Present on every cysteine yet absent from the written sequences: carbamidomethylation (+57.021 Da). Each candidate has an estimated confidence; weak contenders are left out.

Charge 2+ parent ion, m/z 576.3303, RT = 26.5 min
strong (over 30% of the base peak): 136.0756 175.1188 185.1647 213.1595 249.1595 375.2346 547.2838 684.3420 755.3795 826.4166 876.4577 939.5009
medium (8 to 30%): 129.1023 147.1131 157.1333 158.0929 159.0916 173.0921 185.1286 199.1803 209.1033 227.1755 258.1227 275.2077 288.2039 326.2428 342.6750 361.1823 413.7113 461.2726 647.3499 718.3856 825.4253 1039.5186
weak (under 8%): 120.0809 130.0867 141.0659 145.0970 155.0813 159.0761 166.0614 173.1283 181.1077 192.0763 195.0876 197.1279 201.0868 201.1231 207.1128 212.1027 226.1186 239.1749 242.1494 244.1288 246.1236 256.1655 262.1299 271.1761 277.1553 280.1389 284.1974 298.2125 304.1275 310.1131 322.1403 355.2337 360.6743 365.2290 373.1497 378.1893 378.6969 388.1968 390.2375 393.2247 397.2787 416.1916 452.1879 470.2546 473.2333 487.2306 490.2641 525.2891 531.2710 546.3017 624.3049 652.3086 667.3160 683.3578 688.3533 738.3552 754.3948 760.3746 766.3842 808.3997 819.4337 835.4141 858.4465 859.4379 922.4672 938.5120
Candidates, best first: {"VIIAAHGN[+0.9840]SLR": "80%", "VLIAAHGN[+0.9840]SLR": "15%"}
Observed mass: 1150.646 Da
Peak labels under the best match: 175.1188 -> y1 +R | 288.2039 -> y2 +L | 375.2346 -> y3 +S | 490.2641 -> y4 +N[+0.9840] | 547.2838 -> y5 +G | 684.3420 -> y6 +H | 342.6750 -> y6++ | 755.3795 -> y7 +A | 378.1893 -> y7++ | 826.4166 -> y8 +A | 413.7113 -> y8++ | 939.5009 -> y9 +I | 470.2546 -> y9++ | 213.1595 -> b2 +VI | 326.2428 -> b3 +I | 397.2787 -> b4 +A | 158.0929 -> y1-NH3 | 271.1761 -> y2-NH3 | 473.2333 -> y4-NH3 | 667.3160 -> y6-NH3 | 738.3552 -> y7-NH3 | 808.3997 -> y8-H2O | 922.4672 -> y9-NH3 | 185.1647 -> a2 | 157.1333 -> int. IA-CO | 173.1283 -> int. SL-CO | 181.1077 -> int. AH-CO | 185.1286 -> int. IA | 195.0876 -> int. HG | 199.1803 -> int. II-CO | 201.1231 -> int. SL | 209.1033 -> int. AH | 227.1755 -> int. II | 256.1655 -> int. IAA | 280.1389 -> int. AAH | 298.2125 -> int. IIA | 310.1131 -> int. HGN[+0.9840] | 393.2247 -> int. IAAH

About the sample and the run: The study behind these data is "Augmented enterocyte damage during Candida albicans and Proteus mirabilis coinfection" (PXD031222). The study's record names Candida albicans and Proteus mirabilis HI4320. Sample details: strain: HI4320; medium: KBM cell culture medium; treatment: none (unconditioned medium); time: 5 h. Digestion enzyme: trypsin. These spectra were measured on Q Exactive HF.